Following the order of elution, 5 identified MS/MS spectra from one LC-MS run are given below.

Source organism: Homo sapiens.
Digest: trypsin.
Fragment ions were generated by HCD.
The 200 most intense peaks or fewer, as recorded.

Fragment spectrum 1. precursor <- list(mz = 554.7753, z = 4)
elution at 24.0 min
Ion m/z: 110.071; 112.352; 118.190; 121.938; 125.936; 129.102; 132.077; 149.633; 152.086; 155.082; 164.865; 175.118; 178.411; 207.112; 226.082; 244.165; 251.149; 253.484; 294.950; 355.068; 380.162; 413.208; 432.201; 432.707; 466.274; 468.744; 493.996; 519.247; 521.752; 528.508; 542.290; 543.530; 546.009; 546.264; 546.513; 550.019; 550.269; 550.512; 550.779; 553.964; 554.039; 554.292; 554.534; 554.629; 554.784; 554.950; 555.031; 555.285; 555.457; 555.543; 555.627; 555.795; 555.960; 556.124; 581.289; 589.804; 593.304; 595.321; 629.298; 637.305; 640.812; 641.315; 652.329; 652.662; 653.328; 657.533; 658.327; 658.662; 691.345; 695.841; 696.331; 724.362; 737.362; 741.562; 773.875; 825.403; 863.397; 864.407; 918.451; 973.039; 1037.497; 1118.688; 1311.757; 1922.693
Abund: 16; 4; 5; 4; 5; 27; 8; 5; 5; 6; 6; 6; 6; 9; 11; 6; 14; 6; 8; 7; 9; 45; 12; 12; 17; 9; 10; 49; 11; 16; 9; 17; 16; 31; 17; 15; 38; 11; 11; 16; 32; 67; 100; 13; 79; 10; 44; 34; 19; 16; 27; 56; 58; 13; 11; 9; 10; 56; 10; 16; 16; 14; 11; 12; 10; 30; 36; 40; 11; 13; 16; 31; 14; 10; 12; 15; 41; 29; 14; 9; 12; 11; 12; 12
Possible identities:
1) NQHLVSQQKDPDTEEYRK selected as M+1, 90%
Marked peaks:
mz,ion
110.071,imm(H)
129.102,y1-H2O
226.082,b2-NH3
251.149,int. HL
380.162,b3
413.208,y6++
466.274,y3
493.996,y16++++
519.247,y8++
550.019,precursor-H2O++++
550.269,precursor-NH3++++
581.289,b10-NH3++
589.804,b10++
595.321,y4
640.812,y10++
641.315,y10++ isotope
658.327,y16+++
658.662,y16+++ isotope
695.841,b12++
696.331,y11-NH3++
724.362,y5
737.362,b13-H2O++
825.403,y6
918.451,y15++
1037.497,y8

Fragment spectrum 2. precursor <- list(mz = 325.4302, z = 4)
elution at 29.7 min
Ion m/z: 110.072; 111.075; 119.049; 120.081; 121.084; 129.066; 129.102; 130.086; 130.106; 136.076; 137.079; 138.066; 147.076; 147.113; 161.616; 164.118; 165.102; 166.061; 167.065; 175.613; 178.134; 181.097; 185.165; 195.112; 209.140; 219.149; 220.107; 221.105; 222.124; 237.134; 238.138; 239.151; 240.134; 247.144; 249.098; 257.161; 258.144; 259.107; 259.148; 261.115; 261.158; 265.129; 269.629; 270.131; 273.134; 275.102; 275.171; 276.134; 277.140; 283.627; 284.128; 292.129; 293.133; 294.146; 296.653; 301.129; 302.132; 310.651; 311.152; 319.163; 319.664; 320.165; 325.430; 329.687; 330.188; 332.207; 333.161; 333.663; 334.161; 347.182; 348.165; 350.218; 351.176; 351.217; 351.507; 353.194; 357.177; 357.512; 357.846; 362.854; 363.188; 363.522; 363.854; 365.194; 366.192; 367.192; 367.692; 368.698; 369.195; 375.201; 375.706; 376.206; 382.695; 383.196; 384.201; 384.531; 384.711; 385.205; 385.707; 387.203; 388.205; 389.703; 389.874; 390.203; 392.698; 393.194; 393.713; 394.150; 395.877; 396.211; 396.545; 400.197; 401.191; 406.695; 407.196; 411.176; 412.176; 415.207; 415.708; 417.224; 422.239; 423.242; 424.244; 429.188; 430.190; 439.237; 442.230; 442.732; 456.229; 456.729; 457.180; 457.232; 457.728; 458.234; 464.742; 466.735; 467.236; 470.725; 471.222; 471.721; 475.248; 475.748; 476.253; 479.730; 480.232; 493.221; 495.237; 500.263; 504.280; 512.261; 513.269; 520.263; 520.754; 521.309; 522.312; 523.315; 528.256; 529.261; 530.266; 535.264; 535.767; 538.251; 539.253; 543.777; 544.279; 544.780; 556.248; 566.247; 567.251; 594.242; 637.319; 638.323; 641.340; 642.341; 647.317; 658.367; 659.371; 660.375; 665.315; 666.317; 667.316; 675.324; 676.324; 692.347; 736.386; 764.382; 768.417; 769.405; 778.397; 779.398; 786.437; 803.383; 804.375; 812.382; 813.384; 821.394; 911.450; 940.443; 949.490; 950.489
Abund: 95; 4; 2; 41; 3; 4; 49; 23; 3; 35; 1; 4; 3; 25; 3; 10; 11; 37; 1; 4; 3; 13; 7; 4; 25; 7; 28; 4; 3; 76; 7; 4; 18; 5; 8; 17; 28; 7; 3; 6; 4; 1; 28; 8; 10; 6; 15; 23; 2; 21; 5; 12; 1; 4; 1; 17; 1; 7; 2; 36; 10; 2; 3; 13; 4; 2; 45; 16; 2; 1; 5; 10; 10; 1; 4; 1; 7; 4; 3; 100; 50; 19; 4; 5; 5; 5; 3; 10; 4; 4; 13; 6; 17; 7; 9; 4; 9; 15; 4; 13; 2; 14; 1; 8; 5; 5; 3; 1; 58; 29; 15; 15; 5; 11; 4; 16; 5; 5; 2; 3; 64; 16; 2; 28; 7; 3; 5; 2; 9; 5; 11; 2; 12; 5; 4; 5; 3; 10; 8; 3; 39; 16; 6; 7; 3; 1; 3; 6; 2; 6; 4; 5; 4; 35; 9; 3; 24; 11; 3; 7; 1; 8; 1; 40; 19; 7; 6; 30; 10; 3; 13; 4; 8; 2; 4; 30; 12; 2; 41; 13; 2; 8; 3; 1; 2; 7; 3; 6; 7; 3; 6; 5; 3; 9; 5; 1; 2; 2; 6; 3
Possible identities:
1) LVHYQHVFQK, 99%
Marked peaks:
mz,ion
110.072,imm(H)
111.075,imm(H) isotope
120.081,imm(F)
121.084,imm(F) isotope
129.102,y1-H2O
130.086,y1-NH3
130.106,y1-H2O isotope
136.076,imm(Y)
137.079,imm(Y) isotope
147.113,y1
175.613,b3++
185.165,a2
209.140,int. VH-CO
219.149,int. VF-CO
237.134,int. VH
238.138,int. VH isotope
247.144,int. VF
257.161,y2-H2O
258.144,y2-NH3
259.148,y2-NH3 isotope
261.158,y4++
273.134,int. HY-CO
275.171,y2
276.134,int. FQ
277.140,int. FQ isotope
292.129,int. YQ
293.133,int. YQ isotope
301.129,int. HY
302.132,int. HY isotope
325.430,precursor++++
329.687,y5++
330.188,y5++ isotope
332.207,b3-H2O
350.218,b3
362.854,y8+++
363.188,y8+++ isotope
363.522,y8+++ 2nd isotope
363.854,y8+++ 3rd isotope
365.194,int. QHV
375.201,int. VFQ
384.201,int. HVF
385.205,y6-NH3++
385.707,y6-NH3++ isotope
389.703,b6++
390.203,b6++ isotope
393.713,y6++
395.877,y9+++
396.211,y9+++ isotope
396.545,y9+++ 2nd isotope
400.197,int. VHY
422.239,y3
423.242,y3 isotope
424.244,y3 2nd isotope
429.188,int. HYQ
430.190,int. HYQ isotope
439.237,b7++
466.735,y7-NH3++
467.236,y7-NH3++ isotope
475.248,y7++
475.748,y7++ isotope
476.253,y7++ 2nd isotope
504.280,y4-NH3
512.261,int. QHVF
513.269,int. QHVF isotope
521.309,y4
522.312,y4 isotope
523.315,y4 2nd isotope
528.256,int. VHYQ
529.261,int. VHYQ isotope
530.266,int. VHYQ 2nd isotope
535.264,y8-NH3++
535.767,y8-NH3++ isotope
543.777,y8++
544.279,y8++ isotope
544.780,y8++ 2nd isotope
566.247,int. HYQH
567.251,int. HYQH isotope
641.340,b5
642.341,b5 isotope
658.367,y5
659.371,y5 isotope
660.375,y5 2nd isotope
769.405,y6-NH3
778.397,b6
779.398,b6 isotope
949.490,y7
950.489,y7 isotope

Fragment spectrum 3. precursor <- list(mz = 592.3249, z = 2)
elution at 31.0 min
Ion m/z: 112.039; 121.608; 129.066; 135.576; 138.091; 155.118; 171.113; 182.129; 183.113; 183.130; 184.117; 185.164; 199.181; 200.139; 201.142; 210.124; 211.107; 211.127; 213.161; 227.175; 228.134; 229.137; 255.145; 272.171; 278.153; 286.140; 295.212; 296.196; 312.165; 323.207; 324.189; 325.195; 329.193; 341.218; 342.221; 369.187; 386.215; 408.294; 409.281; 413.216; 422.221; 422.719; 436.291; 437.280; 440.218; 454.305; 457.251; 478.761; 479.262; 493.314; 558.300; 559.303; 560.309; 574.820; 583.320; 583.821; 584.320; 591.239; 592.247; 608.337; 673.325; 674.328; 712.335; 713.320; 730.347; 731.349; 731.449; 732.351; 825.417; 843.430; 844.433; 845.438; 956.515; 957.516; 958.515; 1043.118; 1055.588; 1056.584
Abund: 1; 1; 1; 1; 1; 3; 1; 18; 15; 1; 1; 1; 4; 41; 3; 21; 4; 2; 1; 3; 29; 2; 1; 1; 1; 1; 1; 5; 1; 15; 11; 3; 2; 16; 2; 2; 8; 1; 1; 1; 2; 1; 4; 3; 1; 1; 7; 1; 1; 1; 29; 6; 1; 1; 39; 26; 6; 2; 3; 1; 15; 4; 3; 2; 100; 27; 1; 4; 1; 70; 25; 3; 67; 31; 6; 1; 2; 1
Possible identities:
1) QVILGN[Deamidated]TAGGPR, 99%
Marked peaks:
mz,ion
129.066,int. AG
171.113,int. LG
185.164,int. VI-CO
199.181,int. IL-CO
200.139,a2
201.142,a2 isotope
210.124,b2-H2O
211.107,b2-NH3
211.127,b2-H2O isotope
213.161,int. VI
227.175,int. IL
228.134,b2
229.137,b2 isotope
255.145,y2-NH3
272.171,y2
286.140,int. LGN[Deamidated]
312.165,y3-NH3
323.207,b3-H2O
324.189,b3-NH3
325.195,b3-NH3 isotope
329.193,y3
341.218,b3
342.221,b3 isotope
369.187,y4-NH3
386.215,y4
413.216,y9-H2O++
422.221,y9++
422.719,y9++ isotope
436.291,b4-H2O
437.280,b4-NH3
454.305,b4
457.251,y5
478.761,y10++
493.314,b5-H2O
558.300,y6
559.303,y6 isotope
560.309,y6 2nd isotope
583.320,precursor-H2O++
583.821,precursor-H2O++ isotope
584.320,precursor-H2O++ 2nd isotope
608.337,b6-H2O
673.325,y7
674.328,y7 isotope
712.335,y8-H2O
713.320,y8-NH3
730.347,y8
731.349,y8 isotope
732.351,y8 2nd isotope
825.417,y9-H2O
843.430,y9
844.433,y9 isotope
845.438,y9 2nd isotope
956.515,y10
957.516,y10 isotope
958.515,y10 2nd isotope
1055.588,y11
1056.584,y11 isotope

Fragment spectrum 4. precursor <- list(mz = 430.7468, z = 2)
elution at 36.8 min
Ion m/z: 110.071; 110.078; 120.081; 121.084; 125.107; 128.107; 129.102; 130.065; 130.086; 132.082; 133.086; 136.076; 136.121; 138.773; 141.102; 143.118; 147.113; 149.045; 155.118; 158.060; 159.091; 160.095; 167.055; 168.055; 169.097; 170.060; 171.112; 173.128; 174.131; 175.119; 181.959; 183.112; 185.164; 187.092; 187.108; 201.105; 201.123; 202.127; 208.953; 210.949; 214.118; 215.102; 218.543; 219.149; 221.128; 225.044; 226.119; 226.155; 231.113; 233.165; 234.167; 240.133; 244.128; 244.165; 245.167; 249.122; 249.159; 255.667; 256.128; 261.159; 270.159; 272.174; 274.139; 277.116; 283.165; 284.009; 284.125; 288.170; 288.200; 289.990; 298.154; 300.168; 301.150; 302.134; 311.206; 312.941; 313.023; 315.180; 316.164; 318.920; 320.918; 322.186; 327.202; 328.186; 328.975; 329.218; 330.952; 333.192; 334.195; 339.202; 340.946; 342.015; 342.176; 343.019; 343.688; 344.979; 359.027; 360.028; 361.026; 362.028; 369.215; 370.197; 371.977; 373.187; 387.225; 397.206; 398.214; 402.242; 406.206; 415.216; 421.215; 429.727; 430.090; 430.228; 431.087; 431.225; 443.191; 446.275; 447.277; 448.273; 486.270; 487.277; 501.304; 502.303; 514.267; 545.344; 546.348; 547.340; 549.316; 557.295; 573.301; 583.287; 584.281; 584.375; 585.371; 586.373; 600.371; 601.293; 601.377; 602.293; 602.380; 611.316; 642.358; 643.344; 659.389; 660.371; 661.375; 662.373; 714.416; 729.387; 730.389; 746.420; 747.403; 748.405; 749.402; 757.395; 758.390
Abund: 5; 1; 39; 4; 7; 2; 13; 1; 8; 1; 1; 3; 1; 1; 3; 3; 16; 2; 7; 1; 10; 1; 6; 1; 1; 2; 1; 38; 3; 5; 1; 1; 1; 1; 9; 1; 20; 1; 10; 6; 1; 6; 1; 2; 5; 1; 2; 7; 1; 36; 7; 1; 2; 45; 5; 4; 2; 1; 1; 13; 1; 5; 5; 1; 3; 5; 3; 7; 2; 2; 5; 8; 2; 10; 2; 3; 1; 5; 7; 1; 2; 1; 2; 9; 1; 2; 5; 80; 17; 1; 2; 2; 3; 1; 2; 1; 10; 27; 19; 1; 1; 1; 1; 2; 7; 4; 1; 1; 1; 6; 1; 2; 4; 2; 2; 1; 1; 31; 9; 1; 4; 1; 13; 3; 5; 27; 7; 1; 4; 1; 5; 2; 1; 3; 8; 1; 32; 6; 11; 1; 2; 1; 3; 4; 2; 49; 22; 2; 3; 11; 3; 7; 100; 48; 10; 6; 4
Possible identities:
1) LSN[Deamidated]VIWK, 99%
Marked peaks:
mz,ion
129.102,y1-H2O
130.086,y1-NH3
147.113,y1
159.091,imm(W)
160.095,imm(W) isotope
173.128,a2
174.131,a2 isotope
183.112,b2-H2O
187.108,int. N[Deamidated]V-CO
201.123,b2
202.127,b2 isotope
215.102,int. N[Deamidated]V
272.174,int. IW-CO
284.125,int. SN[Deamidated]V-H2O
300.168,int. IW
302.134,int. SN[Deamidated]V
315.180,y2-H2O
316.164,y2-NH3
328.186,int. N[Deamidated]VI
333.192,y2
334.195,y2 isotope
387.225,a4
397.206,b4-H2O
415.216,b4
446.275,y3
447.277,y3 isotope
514.267,int. N[Deamidated]VIW
545.344,y4
546.348,y4 isotope
643.344,y5-NH3
660.371,y5
661.375,y5 isotope
662.373,y5 2nd isotope
729.387,y6-H2O
730.389,y6-H2O isotope
747.403,y6
748.405,y6 isotope
749.402,y6 2nd isotope

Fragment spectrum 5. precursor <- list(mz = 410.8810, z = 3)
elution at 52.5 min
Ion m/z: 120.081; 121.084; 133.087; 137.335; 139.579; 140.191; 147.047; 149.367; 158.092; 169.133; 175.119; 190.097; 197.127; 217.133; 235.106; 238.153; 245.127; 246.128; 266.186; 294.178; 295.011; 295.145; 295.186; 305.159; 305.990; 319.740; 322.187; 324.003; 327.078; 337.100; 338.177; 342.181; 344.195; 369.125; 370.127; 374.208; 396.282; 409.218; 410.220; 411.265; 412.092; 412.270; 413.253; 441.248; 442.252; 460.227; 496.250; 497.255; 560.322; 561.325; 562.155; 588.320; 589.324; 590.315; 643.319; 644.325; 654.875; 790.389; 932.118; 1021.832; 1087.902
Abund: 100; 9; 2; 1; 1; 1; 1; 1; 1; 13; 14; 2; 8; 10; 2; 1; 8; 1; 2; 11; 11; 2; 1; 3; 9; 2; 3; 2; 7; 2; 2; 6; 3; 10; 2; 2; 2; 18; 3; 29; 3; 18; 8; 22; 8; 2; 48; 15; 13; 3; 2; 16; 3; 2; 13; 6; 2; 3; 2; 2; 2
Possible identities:
1) FPPVFFSSFR, 99%
Marked peaks:
mz,ion
120.081,imm(F)
121.084,imm(F) isotope
158.092,y1-NH3
169.133,int. PV-CO
175.119,y1
197.127,int. PV
217.133,a2
235.106,int. FS
245.127,b2
246.128,b2 isotope
294.178,int. PPV
295.145,int. FF
305.159,y2-NH3
322.187,y2
342.181,b3
344.195,int. PVF
409.218,y3
410.220,y3 isotope
413.253,a4
441.248,b4
442.252,b4 isotope
496.250,y4
497.255,y4 isotope
560.322,a5
561.325,a5 isotope
588.320,b5
589.324,b5 isotope
643.319,y5
644.325,y5 isotope
790.389,y6